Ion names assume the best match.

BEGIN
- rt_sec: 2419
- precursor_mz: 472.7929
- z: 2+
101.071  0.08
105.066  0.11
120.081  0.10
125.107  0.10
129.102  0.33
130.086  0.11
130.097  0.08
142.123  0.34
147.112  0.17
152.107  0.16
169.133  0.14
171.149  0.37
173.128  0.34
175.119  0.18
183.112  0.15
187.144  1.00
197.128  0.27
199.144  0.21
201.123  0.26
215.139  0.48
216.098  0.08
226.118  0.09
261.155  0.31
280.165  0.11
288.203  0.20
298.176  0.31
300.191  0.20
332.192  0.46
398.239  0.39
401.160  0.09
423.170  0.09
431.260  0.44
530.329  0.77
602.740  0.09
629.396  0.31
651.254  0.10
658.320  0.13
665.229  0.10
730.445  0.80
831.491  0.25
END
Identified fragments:
* 129.102 = y1-18
* 130.086 = y1-17
* 147.112 = y1
* 171.149 = int VV-28
* 173.128 = int TV-28
* 183.112 = int TV-18
* 187.144 = a2
* 197.128 = b2-18
* 199.144 = int VV
* 201.123 = int TV
* 215.139 = b2
* 261.155 = y2
* 298.176 = b3-18
* 300.191 = int TVV
* 332.192 = y3
* 431.260 = y4
* 530.329 = y5
* 629.396 = y6
* 730.445 = y7
* 831.491 = y8
Candidate sequences:
1. LTTVVVANK (secure, 99%)
Modified residues: none | Explained intensity: 73% | Backbone bonds with an ion: 8 of 8 | Order taken from the database: none

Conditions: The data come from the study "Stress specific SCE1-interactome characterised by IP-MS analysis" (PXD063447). Sample species: Arabidopsis thaliana. Stress-specific interactors of the SUMO E2 enzyme SCE1 were studied by anti-GFP immunoprecipitation from Arabidopsis root cultures under control, salt, mannitol and flg22 treatments. Root lines expressing GFP-tagged VAM3 or SHR served as negative controls for non-specific binding. Sample conditions: material: root culture anti-GFP immunoprecipitate; genotype: pMDS1-SHR (GFP negative control line). Digestion of the proteins employed trypsin. MS used: Q Exactive.